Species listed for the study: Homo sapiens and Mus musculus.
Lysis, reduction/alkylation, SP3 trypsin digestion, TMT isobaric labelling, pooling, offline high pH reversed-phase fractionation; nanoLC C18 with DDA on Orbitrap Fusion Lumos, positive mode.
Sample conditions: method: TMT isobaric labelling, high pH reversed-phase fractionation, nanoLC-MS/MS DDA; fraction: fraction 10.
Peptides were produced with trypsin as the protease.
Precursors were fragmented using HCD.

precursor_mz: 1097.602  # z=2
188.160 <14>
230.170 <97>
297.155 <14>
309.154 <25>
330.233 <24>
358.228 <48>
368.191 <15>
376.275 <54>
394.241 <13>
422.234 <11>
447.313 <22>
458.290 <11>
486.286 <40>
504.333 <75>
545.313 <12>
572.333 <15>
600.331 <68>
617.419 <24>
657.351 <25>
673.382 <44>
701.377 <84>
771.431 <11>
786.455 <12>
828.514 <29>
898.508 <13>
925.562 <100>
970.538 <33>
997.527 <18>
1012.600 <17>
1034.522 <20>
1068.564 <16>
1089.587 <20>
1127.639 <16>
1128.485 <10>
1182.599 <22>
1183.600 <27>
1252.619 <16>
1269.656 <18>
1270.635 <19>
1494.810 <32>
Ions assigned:
230.170,whole tag
297.155,int PQA
309.154,int PPN
330.233,a1
358.228,b1
368.191,int PQAA
376.275,y1
447.313,y2
458.290,a2
486.286,b2
504.333,y3
572.333,a3
600.331,b3
617.419,y4
673.382,a4
701.377,b4
828.514,y6
925.562,y7
997.527,b7
1012.600,y8
1068.564,b8
1182.599,b9
1183.600,b9 isotope
1252.619,b10-NH3
Rank 1: [TMT6plex]-QQNTPQAANSPPNIGAK[TMT6plex] [very high]
Modifications: a TMT 6/10/11-plex tag on the N-terminus and a TMT 6/10/11-plex tag on K17 | Calculated mass: 2193.1908 Da | Share of listed intensity explained: 76% | Bond coverage: 13 of 16 | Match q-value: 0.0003 | Source protein: Lysine-specific demethylase 3A (Kdm3a, Q6PCM1) | Protein's organism: Mus musculus | Observed mass: 2193.189 Da